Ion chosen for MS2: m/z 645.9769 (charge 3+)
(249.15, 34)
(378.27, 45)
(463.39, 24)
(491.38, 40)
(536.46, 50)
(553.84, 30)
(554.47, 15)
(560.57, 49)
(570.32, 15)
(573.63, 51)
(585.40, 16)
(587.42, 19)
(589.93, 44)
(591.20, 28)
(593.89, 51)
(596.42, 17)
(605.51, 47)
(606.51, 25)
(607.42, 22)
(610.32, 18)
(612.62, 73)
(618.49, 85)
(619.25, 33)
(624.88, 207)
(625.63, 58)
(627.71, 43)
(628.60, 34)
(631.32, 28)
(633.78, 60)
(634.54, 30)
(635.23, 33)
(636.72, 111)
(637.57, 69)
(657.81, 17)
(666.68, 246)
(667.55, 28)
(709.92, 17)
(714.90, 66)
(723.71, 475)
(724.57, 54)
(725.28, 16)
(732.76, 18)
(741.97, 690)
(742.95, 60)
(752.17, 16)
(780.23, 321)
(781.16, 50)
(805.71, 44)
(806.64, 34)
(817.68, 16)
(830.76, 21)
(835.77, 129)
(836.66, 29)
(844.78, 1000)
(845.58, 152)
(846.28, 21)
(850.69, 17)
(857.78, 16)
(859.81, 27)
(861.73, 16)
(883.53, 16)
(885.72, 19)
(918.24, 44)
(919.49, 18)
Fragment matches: 560.57 is y9^2+ | 666.68 is y11^2+ | 723.71 is y12^2+ | 780.23 is y13^2+ | 844.78 is y14^2+ | 918.24 is y15^2+ | 249.15 is b2 | 378.27 is b3 | 491.38 is b4 | 605.51 is b5 | 835.77 is y14-H2O^2+ | 606.51 is b5 M+1
Peptide matches:
- TM(+15.99)EINPDNSIMEELRK	very likely
Mass error: +0.6 ppm; Matched intensity: 47%

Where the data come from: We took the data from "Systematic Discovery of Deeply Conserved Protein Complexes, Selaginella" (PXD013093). Sampled organism(s): Selaginella moellendorffii. Experimental condition: run type: fraction series; material: green tissue; extract: native protein extract, size exclusion chromatography; fraction: SEC fraction 20. Proteins were proteolysed with trypsin. The instrument was Orbitrap Fusion Lumos. Low-resolution MS/MS; allow 0.5 m/z on fragment masses.